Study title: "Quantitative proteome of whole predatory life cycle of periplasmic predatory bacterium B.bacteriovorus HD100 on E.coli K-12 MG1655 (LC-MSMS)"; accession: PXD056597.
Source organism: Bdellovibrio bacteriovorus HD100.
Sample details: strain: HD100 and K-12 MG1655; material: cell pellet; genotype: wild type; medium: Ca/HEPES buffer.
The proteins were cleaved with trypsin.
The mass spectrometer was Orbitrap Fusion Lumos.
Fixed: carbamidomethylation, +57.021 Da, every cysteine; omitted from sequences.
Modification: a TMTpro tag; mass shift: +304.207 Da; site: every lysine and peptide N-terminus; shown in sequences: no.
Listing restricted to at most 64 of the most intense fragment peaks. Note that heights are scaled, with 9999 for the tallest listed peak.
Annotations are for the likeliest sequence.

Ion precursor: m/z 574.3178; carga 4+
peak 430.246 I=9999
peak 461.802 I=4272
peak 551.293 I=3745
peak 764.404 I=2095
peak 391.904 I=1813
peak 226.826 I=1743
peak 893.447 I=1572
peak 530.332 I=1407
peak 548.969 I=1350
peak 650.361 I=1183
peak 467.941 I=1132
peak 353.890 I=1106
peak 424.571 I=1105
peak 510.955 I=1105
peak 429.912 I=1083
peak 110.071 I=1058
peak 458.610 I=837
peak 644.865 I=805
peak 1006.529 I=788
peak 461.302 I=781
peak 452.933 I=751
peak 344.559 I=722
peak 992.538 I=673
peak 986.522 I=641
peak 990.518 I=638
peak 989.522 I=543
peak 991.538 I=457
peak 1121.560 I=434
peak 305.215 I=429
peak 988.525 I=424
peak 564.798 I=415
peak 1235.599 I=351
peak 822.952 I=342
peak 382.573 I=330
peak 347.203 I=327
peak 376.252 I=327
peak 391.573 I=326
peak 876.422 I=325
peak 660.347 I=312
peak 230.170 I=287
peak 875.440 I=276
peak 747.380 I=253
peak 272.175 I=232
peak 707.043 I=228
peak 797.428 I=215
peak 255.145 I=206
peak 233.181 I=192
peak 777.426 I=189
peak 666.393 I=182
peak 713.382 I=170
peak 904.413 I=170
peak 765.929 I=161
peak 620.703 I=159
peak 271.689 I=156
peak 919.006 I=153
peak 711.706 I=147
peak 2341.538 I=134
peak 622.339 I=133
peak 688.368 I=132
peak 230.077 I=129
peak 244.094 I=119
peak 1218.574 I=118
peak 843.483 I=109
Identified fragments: b7³⁺ = 430.25, b4²⁺ = 461.80, y5 = 551.29, y7 = 764.40, b6³⁺ = 391.90, y8 = 893.45, b5²⁺ = 530.33, b10³⁺ = 548.97, y6 = 650.36, b8³⁺ = 467.94, b5³⁺ = 353.89, b9³⁺ = 510.96, immonium H = 110.07, b7²⁺ = 644.87, y9 = 1006.53, y10 = 1121.56, whole tag = 305.22, y9-H2O = 988.53, y11 = 1235.60, b10²⁺ = 822.95, y3 = 347.20, b1 = 376.25, y8-NH3 = 876.42, y8-H2O = 875.44, y7-NH3 = 747.38, b9²⁺ = 765.93, int(ND) = 230.08, int(EN) = 244.09, y11-NH3 = 1218.57
Candidates, best first:
1. AGGKHNDLENVGFTAR (prob. 99%)
Formula: C87[13C]14H162N26[15N]4O30
Monoisotopic mass: 2293.2424 Da
Error: -0.1 ppm
Intensity explained: 72%
Bond coverage: 10 of 15
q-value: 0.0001
Source protein: Alanine--tRNA ligase (alaS, P61698)
Position in protein: 69-84
Organism: Bdellovibrio bacteriovorus
Precursor neutral mass: 2293.242 Da
Stretches of unproven order: G2-K4, G12-F13, T14-R16